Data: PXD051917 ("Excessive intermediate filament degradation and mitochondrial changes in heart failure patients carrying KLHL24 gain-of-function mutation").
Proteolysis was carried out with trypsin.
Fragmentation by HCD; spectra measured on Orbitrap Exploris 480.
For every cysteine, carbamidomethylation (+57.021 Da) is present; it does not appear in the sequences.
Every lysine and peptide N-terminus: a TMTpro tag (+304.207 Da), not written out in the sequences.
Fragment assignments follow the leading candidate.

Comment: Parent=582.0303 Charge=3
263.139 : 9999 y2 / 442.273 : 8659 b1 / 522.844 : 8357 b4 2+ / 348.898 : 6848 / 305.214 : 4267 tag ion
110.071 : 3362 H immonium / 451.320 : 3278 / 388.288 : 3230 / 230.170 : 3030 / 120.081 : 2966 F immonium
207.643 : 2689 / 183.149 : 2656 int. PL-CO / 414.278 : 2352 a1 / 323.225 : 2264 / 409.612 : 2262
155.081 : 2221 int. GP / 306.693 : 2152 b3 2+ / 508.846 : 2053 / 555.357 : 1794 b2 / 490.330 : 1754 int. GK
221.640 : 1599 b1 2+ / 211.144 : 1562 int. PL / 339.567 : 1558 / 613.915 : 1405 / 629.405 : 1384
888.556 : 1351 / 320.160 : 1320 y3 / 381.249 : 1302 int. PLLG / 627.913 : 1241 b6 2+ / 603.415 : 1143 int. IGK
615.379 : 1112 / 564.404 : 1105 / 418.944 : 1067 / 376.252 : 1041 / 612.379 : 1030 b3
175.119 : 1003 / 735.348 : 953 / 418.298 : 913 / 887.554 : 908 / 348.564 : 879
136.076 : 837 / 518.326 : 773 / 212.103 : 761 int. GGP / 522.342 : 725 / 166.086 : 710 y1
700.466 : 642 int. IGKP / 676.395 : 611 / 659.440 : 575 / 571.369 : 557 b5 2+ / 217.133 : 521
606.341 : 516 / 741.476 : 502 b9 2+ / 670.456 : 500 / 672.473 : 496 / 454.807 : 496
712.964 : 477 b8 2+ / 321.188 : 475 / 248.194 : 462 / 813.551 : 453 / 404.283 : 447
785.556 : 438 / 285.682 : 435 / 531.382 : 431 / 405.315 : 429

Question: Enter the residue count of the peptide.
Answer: Residues: 11.

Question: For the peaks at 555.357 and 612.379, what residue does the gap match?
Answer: For a gap of 57.022, the match is glycine (G), with residue mass 57.021.

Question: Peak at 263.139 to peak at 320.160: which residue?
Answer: Gap 57.021: glycine (G), residue mass 57.021.

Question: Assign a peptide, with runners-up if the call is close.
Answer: HIGKPLLGGPF 0.99

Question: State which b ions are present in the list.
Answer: b1, b2, b3, b4, b5, b6, b8 and b9.

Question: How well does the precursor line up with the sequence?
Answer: The mass error is -0.1 ppm, as the calculated m/z is 582.0304.